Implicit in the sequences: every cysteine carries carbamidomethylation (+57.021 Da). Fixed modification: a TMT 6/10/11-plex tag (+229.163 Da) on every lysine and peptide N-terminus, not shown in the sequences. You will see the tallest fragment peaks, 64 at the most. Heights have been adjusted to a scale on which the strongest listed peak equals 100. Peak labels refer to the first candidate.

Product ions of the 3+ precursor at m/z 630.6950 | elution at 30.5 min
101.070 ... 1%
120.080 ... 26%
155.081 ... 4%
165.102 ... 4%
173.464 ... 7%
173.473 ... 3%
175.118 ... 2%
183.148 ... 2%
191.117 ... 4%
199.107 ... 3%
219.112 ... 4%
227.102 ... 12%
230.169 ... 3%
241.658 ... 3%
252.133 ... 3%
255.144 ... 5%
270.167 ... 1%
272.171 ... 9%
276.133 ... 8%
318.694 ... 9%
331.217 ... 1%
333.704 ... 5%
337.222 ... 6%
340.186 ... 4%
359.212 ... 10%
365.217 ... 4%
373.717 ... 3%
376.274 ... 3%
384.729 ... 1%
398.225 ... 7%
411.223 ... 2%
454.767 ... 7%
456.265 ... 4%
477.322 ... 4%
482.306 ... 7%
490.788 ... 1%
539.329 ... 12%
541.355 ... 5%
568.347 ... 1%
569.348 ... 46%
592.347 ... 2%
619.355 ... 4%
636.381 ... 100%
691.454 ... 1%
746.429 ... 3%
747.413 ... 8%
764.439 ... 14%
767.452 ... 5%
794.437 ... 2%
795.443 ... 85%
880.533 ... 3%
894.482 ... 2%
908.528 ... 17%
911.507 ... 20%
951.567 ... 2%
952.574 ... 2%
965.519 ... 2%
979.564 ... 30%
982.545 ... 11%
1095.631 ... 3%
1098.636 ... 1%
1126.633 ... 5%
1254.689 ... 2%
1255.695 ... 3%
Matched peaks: 101.070 is imm(Q), 120.080 is imm(F), 155.081 is int PG, 175.118 is y1, 191.117 is int AF-28, 199.107 is int PE-28, 219.112 is int AF, 227.102 is int PE, 230.169 is tag ion, 241.658 is y4(2+), 252.133 is int PGP, 255.144 is y2-17, 270.167 is y5(2+), 272.171 is y2, 276.133 is int FQ, 318.694 is y6(2+), 331.217 is a1, 340.186 is int LPE, 359.212 is b1, 365.217 is int PGPL, 411.223 is int PELA, 456.265 is b2, 482.306 is y4, 539.329 is y5, 541.355 is a3, 569.348 is b3, 619.355 is y6-17, 636.381 is y6, 747.413 is y7-17, 764.439 is y7, 767.452 is a5, 795.443 is b5, 880.533 is a6, 894.482 is y8-17, 908.528 is b6, 911.507 is y8, 951.567 is a7, 952.574 is a7+i, 965.519 is y9-17, 979.564 is b7, 982.545 is y9, 1095.631 is y10, 1098.636 is a8, 1126.633 is b8, 1254.689 is b9, 1255.695 is b9+i
Leading candidate: EPLPELAFQPGPLPR
Probability correct: 99%
Not ruled out: none close
Explained intensity: 89%
Precursor neutral mass: 1889.063 Da
Order not shown by the fragments: P4-E5, P12-L13

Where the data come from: The sample was prepared from Thermochaetoides thermophila. Sample details: strain: CGMCC 3.17990; material: mycelium; medium: CCM medium; time: 3 days growth; temperature: 30, 50 and 55 °C mixed in one TMT set; fraction: 5. Enzymatic digestion was performed using trypsin. The peptide ions were fragmented by HCD; the mass spectrometer was Q Exactive Plus.